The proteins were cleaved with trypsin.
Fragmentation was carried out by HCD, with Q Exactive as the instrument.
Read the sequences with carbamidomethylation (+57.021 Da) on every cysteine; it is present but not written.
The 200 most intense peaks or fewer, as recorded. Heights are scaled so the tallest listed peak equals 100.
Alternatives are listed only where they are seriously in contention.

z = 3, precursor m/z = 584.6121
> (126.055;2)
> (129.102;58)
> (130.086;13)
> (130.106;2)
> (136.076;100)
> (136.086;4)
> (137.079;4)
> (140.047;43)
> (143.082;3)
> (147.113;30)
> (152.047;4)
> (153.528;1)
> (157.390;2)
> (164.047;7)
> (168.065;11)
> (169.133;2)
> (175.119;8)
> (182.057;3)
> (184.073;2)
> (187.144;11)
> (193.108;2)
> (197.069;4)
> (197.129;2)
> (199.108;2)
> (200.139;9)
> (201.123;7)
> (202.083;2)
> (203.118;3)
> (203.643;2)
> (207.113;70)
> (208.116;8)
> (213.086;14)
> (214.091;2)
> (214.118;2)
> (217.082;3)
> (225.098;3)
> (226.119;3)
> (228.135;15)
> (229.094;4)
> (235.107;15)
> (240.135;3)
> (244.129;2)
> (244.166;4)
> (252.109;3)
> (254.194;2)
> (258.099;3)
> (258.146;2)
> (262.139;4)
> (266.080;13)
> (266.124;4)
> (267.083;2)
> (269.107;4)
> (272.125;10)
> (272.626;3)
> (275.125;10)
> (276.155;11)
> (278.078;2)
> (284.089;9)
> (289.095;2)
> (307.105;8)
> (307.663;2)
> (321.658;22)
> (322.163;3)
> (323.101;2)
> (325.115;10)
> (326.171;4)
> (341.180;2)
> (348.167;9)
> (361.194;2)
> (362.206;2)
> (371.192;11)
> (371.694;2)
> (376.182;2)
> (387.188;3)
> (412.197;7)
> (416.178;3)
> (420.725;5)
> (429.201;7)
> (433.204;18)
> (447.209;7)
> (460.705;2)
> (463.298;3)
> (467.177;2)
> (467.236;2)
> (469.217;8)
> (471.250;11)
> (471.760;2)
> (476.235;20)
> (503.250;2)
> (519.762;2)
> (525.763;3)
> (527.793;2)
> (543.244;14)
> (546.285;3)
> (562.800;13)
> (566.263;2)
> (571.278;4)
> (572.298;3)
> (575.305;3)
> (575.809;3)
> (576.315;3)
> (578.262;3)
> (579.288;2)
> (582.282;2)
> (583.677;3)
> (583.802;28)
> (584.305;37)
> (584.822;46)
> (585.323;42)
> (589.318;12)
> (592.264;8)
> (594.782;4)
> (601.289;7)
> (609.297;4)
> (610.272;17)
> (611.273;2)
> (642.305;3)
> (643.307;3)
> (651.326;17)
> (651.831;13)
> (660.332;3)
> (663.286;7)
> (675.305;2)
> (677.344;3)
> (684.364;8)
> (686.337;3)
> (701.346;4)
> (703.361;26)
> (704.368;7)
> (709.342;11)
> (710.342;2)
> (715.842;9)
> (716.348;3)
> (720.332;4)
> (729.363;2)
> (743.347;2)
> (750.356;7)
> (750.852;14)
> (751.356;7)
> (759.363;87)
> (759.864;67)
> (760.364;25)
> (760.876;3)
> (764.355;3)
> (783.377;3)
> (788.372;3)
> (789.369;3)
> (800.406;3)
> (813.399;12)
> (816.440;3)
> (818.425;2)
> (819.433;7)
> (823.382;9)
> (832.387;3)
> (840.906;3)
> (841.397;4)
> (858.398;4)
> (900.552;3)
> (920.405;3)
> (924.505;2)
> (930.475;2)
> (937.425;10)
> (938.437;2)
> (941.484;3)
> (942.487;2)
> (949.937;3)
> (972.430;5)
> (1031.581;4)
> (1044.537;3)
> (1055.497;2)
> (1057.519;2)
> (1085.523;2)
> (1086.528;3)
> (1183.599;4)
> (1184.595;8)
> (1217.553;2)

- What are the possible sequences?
  AYSELRDQENIGNDK - 99%

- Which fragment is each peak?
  [(136.076, "Y immonium"), (759.363, "y13(2+)"), (207.113, "a2"), (759.864, "y13(2+)+i"), (129.102, "y1-H2O"), (147.113, "y1"), (760.364, "y13(2+)+2i"), (433.204, "y4"), (651.326, "y11(2+)"), (235.107, "b2"), (750.852, "y13-NH3(2+)"), (130.086, "y1-NH3"), (651.831, "y11(2+)+i"), (715.842, "y12(2+)"), (208.116, "a2+i"), (750.356, "y13-H2O(2+)"), (751.356, "y13-NH3(2+)+i"), (262.139, "y2"), (594.782, "y10(2+)"), (137.079, "Y immonium+i"), (716.348, "y12(2+)+i"), (660.332, "y6"), (643.307, "y6-NH3"), (546.285, "y5"), (832.387, "y14-NH3(2+)"), (416.178, "y4-NH3"), (376.182, "y3"), (130.106, "y1-H2O+i"), (244.129, "y2-H2O")]

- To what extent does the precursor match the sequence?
  The deviation from the calculated m/z of 584.6113 is +1.3 ppm.

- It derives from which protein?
  DNA replication licensing factor MCM3 (NEMVEDRAFT_v1g215383, A7SPE9), residues 589 to 603.

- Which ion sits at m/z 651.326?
  It is y11(2+) at m/z 651.326: the last 11 residues (LRDQENIGNDK), charge 2+.

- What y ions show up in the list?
  y1, y2, y3, y4, y5, y6, y10, y11, y12 and y13.